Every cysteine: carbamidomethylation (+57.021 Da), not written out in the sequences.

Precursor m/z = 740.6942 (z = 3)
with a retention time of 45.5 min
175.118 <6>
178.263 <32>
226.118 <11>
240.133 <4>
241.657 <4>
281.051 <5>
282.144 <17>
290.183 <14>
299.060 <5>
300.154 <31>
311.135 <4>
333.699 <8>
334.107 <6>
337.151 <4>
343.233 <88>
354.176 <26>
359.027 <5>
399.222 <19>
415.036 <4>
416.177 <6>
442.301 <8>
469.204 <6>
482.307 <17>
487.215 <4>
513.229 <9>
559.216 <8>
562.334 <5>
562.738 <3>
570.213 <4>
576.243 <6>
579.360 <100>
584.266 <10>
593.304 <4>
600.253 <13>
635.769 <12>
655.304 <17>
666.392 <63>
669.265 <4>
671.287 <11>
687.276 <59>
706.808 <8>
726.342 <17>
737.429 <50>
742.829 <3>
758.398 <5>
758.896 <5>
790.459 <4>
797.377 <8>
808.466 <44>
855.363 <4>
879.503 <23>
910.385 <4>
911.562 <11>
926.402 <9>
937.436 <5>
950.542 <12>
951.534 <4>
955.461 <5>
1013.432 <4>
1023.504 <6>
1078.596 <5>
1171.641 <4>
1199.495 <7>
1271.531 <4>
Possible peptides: {"MSDPQQPAASEGAAAAASPPPLR": 0.99}
PTMs: none
Elemental formula: C93H150N28O33S
Monoisotopic mass: 2219.0641 Da
Mass error: -1.5 ppm
Matched intensity: 60%
Bonds covered: 16 of 22
Order taken from the database: M1-D3, P4-Q5, P7-A8, P20-L22
Fragment annotation: y1 at 175.118; internal-PQ at 226.118; internal-PAA at 240.133; y4++ at 241.657; internal-SPP at 282.144; y5++ at 290.183; y6++ at 333.699; b3 at 334.107; internal-PQQ at 354.176; internal-DPQQ at 469.204; y4 at 482.307; internal-PAASEG at 513.229; b5 at 559.216; y5-NH3 at 562.334; y5 at 579.360; internal-PQQPAA at 593.304; y6 at 666.392; b6-H2O at 669.265; b6 at 687.276; y7 at 737.429; y17-H2O++ at 758.398; y17-NH3++ at 758.896; y8-H2O at 790.459; y8 at 808.466; b8 at 855.363; y9 at 879.503; b9 at 926.402; y10 at 950.542; b10 at 1013.432; y12 at 1078.596; b12 at 1199.495

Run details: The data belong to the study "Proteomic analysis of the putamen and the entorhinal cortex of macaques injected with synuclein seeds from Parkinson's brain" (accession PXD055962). The proteins were cleaved with trypsin. Instrument used: Orbitrap Fusion Lumos. Fragmentation used: HCD.